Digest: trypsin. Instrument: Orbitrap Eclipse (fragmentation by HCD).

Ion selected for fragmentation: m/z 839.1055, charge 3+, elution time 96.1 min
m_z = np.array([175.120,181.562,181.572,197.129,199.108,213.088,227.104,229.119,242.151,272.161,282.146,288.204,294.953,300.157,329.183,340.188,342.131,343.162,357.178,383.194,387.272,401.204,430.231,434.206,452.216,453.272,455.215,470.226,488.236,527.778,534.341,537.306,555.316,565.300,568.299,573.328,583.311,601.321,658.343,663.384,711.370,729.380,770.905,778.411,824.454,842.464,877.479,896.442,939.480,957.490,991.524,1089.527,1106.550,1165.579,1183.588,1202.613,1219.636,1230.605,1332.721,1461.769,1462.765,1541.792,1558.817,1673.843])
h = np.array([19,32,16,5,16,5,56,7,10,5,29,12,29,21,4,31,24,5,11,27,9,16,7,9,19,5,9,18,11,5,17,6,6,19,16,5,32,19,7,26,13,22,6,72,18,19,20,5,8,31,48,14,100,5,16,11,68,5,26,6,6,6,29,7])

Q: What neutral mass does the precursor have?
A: Take the m/z, subtract 1.00728, multiply what remains by 3, and you get 2514.295 Da.

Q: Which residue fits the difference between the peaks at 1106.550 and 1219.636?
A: They sit 113.086 apart, and that matches leucine or isoleucine (L/I) (residue mass 113.084).

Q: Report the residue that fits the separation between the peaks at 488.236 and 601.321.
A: Difference 113.085, in line with leucine or isoleucine (L/I) (residue mass 113.084).

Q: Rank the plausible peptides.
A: EK(ac)TSIQIDPELLDNVDEFVIR (high) or (ac)-EKTSIQIDPELLDNVDEFVIR (very low)

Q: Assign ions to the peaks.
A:
| m/z | ion |
|---|---|
| 175.120 | y1 |
| 199.108 | internal-PE-28 |
| 213.088 | internal-DP |
| 227.104 | internal-PE |
| 229.119 | internal-ID |
| 242.151 | internal-IQ |
| 272.161 | a2 |
| 282.146 | b2-18 |
| 288.204 | y2 |
| 300.157 | b2 |
| 329.183 | internal-SIQ |
| 340.188 | internal-PEL |
| 342.131 | internal-DPE |
| 343.162 | internal-LDN |
| 357.178 | internal-QID |
| 383.194 | b3-18 |
| 387.272 | y3 |
| 401.204 | b3 |
| 430.231 | internal-TSIQ |
| 453.272 | internal-PELL |
| 455.215 | internal-IDPE |
| 470.226 | b4-18 |
| 488.236 | b4 |
| 527.778 | b9(2+) |
| 534.341 | y4 |
| 568.299 | internal-PELLD |
| 573.328 | a5 |
| 583.311 | b5-18 |
| 601.321 | b5 |
| 663.384 | y5 |
| 711.370 | b6-18 |
| 729.380 | b6 |
| 770.905 | y13-18(2+) |
| 778.411 | y6 |
| 824.454 | b7-18 |
| 842.464 | b7 |
| 877.479 | y7 |
| 939.480 | b8-18 |
| 957.490 | b8 |
| 991.524 | y8 |
| 1089.527 | y9-17 |
| 1106.550 | y9 |
| 1165.579 | b10-18 |
| 1183.588 | b10 |
| 1202.613 | y10-17 |
| 1219.636 | y10 |
| 1332.721 | y11 |
| 1461.769 | y12 |
| 1462.765 | y12 iso1 |
| 1541.792 | y13-17 |
| 1558.817 | y13 |
| 1673.843 | y14 |